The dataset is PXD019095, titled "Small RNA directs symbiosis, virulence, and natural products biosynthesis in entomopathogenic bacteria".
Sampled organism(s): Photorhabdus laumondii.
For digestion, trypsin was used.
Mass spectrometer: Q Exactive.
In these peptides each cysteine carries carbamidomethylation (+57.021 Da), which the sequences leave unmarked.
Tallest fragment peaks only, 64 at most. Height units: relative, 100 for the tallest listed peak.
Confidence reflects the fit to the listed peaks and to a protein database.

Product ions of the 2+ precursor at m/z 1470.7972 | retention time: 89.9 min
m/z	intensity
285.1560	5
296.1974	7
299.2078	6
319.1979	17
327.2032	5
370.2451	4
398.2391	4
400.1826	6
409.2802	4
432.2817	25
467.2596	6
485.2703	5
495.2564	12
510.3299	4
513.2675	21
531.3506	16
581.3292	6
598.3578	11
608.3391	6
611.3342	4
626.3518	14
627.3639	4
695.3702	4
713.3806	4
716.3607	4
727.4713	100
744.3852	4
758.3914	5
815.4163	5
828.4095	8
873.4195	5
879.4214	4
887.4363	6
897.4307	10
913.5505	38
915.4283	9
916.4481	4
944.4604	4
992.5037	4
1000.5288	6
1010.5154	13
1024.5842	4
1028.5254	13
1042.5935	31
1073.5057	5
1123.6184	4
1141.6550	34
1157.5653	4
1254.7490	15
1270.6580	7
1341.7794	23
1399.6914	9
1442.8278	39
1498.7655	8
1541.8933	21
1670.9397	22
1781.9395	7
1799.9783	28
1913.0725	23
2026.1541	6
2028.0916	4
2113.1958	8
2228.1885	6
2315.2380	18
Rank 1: LGGVADISDSLLEEVTSLVEWPVVLTAK 99%
Modified residues: none; Theoretical neutral mass: 2939.5743 Da; Mass error: +1.9 ppm; Matched intensity: 79%; Bonds covered: 19 of 27; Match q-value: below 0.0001; Protein match: Glycine--tRNA ligase beta subunit (glyS, Q7MB99); Location: 237-264; Neutral mass: 2939.580 Da; Residues whose order the peaks leave open: L1-V4, L12-E13, L18-V19, P22-V23, T26-K28
Identified fragments: 285.1560 is internal GGVA, 296.1974 is internal PVV, 299.2078 is a4, 319.1979 is y3, 327.2032 is b4, 370.2451 is a5, 398.2391 is b5, 409.2802 is internal PVVL, 432.2817 is y4, 485.2703 is a6, 495.2564 is b6-H2O, 510.3299 is internal PVVLT, 513.2675 is b6, 531.3506 is y5, 598.3578 is a7, 608.3391 is b7-H2O, 626.3518 is b7, 627.3639 is b7 13C, 695.3702 is b8-H2O, 713.3806 is b8, 727.4713 is y7, 828.4095 is b9, 897.4307 is b10-H2O, 913.5505 is y8, 1000.5288 is a11, 1010.5154 is b11-H2O, 1024.5842 is y9-H2O, 1028.5254 is b11, 1042.5935 is y9, 1254.7490 is y11, 1270.6580 is b13, 1341.7794 is y12, 1399.6914 is b14, 1442.8278 is y13, 1498.7655 is b15, 1541.8933 is y14, 1670.9397 is y15, 1913.0725 is y17, 2026.1541 is y18, 2113.1958 is y19, 2228.1885 is y20, 2315.2380 is y21